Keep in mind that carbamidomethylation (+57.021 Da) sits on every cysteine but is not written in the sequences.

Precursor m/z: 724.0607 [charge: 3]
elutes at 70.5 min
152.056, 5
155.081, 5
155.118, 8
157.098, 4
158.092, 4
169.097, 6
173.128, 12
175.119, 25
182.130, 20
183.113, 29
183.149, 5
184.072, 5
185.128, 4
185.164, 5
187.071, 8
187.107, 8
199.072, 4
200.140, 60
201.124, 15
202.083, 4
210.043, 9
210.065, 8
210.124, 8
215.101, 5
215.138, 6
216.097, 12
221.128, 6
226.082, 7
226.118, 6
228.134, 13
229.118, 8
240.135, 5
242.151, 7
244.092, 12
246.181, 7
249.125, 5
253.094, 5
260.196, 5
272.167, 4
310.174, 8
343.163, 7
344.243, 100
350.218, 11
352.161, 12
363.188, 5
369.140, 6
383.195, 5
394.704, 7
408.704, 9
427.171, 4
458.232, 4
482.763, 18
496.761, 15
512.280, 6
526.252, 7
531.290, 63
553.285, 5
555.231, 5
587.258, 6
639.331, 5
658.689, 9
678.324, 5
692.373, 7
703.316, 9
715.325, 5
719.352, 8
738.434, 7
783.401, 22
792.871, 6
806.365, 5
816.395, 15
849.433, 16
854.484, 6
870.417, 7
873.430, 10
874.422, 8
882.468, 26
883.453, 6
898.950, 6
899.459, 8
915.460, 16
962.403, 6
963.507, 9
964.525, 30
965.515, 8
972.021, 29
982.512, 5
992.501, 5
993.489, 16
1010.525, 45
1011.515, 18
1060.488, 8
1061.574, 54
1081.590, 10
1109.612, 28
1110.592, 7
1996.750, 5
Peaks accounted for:
a2: 200.140
b2-H2O: 210.124
b2: 228.134
y2: 246.181
y8²⁺: 482.763
b9-H2O²⁺: 496.761
y9²⁺: 531.290
internal PPEHQN: 703.316
internal PEHQNL: 719.352
b15²⁺: 849.433
y17-NH3²⁺: 963.507
y8: 964.525
y17²⁺: 972.021
b9: 1010.525
y9: 1061.574
Sequence: QVPARVETEVPPEHQNLVK [90%]
Monoisotopic mass: 2169.1542 Da | Precursor error: +2.8 ppm | Backbone bonds with an ion: 6 of 18 | Organism: Caenorhabditis elegans | Measured neutral mass: 2169.160 Da

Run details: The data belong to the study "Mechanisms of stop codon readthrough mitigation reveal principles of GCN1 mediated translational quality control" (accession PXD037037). The study covers Caenorhabditis elegans and Homo sapiens. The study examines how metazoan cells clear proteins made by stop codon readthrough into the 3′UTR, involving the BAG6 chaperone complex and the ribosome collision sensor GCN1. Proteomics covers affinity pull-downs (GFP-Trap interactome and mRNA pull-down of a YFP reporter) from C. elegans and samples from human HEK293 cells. Digestion protease: trypsin. These are HCD spectra acquired on Q Exactive HF.